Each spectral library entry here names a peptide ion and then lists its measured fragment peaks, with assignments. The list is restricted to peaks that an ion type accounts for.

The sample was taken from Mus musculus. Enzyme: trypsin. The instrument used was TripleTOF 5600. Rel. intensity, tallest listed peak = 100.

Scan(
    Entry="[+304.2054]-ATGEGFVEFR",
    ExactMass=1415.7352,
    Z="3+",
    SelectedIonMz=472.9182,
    moz=[102.055, 112.087, 158.093, 159.076, 175.118, 177.102, 187.071, 201.122, 205.095, 229.119, 305.160, 305.211, 322.187, 348.254, 376.247, 433.217, 451.226, 459.281, 477.291, 516.300, 534.314, 550.297, 663.357, 697.360, 720.379, 754.386, 865.427, 867.452, 940.454],
    i=[15, 9, 46, 13, 63, 30, 23, 11, 8, 14, 31, 69, 92, 12, 100, 18, 54, 28, 24, 13, 41, 83, 23, 25, 38, 63, 11, 11, 14],
    ion=["imm. E", "imm. R-NH3", "y1-NH3+", "int(TG)", "y1+", "int(GF-CO)", "int(GE)", "int(VE-CO)", "int(GF)", "int(VE)", "y2-NH3+", "intact tag", "y2+", "a1+", "b1+", "y3-H2O+", "y3+", "b2-H2O+", "b2+", "b3-H2O+", "b3+", "y4+", "b4+", "y5+", "b5+", "y6+", "y7-H2O+", "b6+", "y8+"]
)
Estimated probability: 99%

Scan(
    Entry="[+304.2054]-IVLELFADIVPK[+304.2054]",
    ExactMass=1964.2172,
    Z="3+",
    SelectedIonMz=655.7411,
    moz=[418.293, 451.316, 517.359, 548.371, 630.448, 647.427, 759.502, 872.562, 875.540, 1090.695, 1205.706],
    i=[95, 75, 43, 100, 65, 19, 25, 25, 12, 15, 62],
    ion=["b1+", "y1+", "b2+", "y2+", "b3+", "y3+", "b4+", "b5+", "y5+", "b7+", "b8+"]
)
Estimated probability: 99%

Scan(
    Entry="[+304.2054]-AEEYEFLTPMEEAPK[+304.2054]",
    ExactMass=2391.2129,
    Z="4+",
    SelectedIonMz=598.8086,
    moz=[136.077, 274.688, 376.248, 390.131, 451.316, 459.186, 505.291, 548.364, 606.337, 619.403, 634.333, 769.399, 797.392, 926.439],
    i=[62, 24, 54, 11, 79, 14, 50, 100, 24, 15, 76, 13, 21, 64],
    ion=["imm. Y", "y2++", "b1+", "int(MEE)", "y1+", "int(TPME)", "b2+", "y2+", "a3+", "y3+", "b3+", "a4+", "b4+", "b5+"]
)
Estimated probability: 99%

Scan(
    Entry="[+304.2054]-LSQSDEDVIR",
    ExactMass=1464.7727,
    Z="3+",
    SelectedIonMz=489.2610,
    moz=[158.093, 175.117, 288.203, 360.101, 387.271, 390.295, 418.292, 487.315, 502.297, 505.321, 613.328, 615.374, 631.343, 746.380, 833.401, 944.438],
    i=[22, 100, 22, 18, 51, 19, 73, 45, 40, 24, 14, 15, 61, 27, 38, 19],
    ion=["y1-NH3+", "y1+", "y2+", "int(DED)", "y3+", "a1+", "b1+", "b2-H2O+", "y4+", "b2+", "y5-H2O+", "b3-H2O+", "y5+", "y6+", "y7+", "y8-NH3+"]
)
Estimated probability: 99%

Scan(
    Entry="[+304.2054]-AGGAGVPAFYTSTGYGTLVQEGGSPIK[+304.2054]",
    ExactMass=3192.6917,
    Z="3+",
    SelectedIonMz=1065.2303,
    moz=[136.076, 141.102, 169.097, 376.248, 433.264, 451.315, 490.292, 618.349, 661.450, 689.422, 717.413, 748.492, 805.520, 814.473, 862.521, 885.502, 991.568, 1004.578, 1032.568, 1101.630, 1102.598, 1119.637, 1195.624, 1218.709, 1278.675, 1296.704],
    i=[18, 4, 6, 11, 7, 29, 5, 56, 39, 25, 100, 4, 4, 4, 21, 24, 12, 5, 33, 9, 6, 12, 15, 7, 4, 4],
    ion=["imm. Y", "int(PA-CO)", "int(PA)", "b1+", "b2+", "y1+", "b3+", "b5+", "y3+", "a6+", "b6+", "y4+", "y5+", "b7+", "y6+", "b8+", "y7+", "a9+", "b9+", "y8-H2O+", "y8-NH3+", "y8+", "b10+", "y9+", "b11-H2O+", "b11+"]
)
Estimated probability: 99%